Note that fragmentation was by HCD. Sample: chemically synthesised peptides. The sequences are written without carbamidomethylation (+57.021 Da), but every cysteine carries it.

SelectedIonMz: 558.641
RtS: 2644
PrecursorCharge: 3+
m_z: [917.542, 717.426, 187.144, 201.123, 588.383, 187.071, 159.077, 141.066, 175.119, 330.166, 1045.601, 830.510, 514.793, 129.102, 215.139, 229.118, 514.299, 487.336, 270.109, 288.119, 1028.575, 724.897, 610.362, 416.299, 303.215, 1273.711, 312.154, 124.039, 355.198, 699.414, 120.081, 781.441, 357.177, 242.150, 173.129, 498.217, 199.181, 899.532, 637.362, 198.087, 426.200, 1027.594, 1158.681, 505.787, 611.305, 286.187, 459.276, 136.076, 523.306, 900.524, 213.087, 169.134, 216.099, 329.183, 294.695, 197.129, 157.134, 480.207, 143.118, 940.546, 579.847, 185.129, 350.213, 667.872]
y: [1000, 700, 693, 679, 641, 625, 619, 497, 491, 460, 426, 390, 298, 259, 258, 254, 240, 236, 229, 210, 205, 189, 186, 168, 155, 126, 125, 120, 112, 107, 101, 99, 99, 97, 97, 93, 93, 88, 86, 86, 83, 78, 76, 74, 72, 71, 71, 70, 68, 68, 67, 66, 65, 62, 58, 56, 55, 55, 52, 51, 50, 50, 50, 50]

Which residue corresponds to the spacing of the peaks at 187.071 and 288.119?
For a gap of 101.048, the match is threonine (T), with residue mass 101.048.

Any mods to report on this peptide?
Negative.

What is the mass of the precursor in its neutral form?
1672.901 Da = 3 × (m/z − 1.00728).

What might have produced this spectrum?
GETLDIQSLETAIKR 0.99

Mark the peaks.
m/z 157.13: internal AI-CO
m/z 159.08: a2
m/z 173.13: internal SL-CO
m/z 175.12: y1
m/z 185.13: internal AI
m/z 187.07: b2
m/z 187.14: internal TL-CO
m/z 197.13: internal TL-H2O
m/z 198.09: internal QS-H2O
m/z 201.12: internal SL
m/z 215.14: internal TL
m/z 216.10: internal QS
m/z 229.12: internal LD
m/z 242.15: internal IQ
m/z 270.11: b3-H2O
m/z 286.19: y2-NH3
m/z 288.12: b3
m/z 294.70: y5 2+
m/z 303.22: y2
m/z 312.15: internal TLD-H2O
m/z 329.18: internal IQS
m/z 330.17: internal TLD
m/z 350.21: y6-H2O 2+
m/z 357.18: internal DIQ
m/z 416.30: y3
m/z 459.28: y8 2+
m/z 487.34: y4
m/z 498.22: b5-H2O
m/z 514.30: y9-H2O 2+
m/z 514.79: y9-NH3 2+
m/z 523.31: y9 2+
m/z 579.85: y10 2+
m/z 588.38: y5
m/z 611.31: b6-H2O
m/z 637.36: y11 2+
m/z 699.41: y6-H2O
m/z 717.43: y6
m/z 830.51: y7
m/z 899.53: y8-H2O
m/z 900.52: y8-NH3
m/z 917.54: y8
m/z 1027.59: y9-H2O
m/z 1028.58: y9-NH3
m/z 1045.60: y9
m/z 1158.68: y10
m/z 1273.71: y11

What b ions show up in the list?
b2 and b3.

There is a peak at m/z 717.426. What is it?
m/z 717.426 is y6: the last 6 residues (ETAIKR), charge 1+.

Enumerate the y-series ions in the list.
y1, y2, y3, y4, y5, y6, y7, y8, y9, y10 and y11.

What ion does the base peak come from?
Identity of m/z 917.542: y8 - the last 8 residues (SLETAIKR), charge 1+.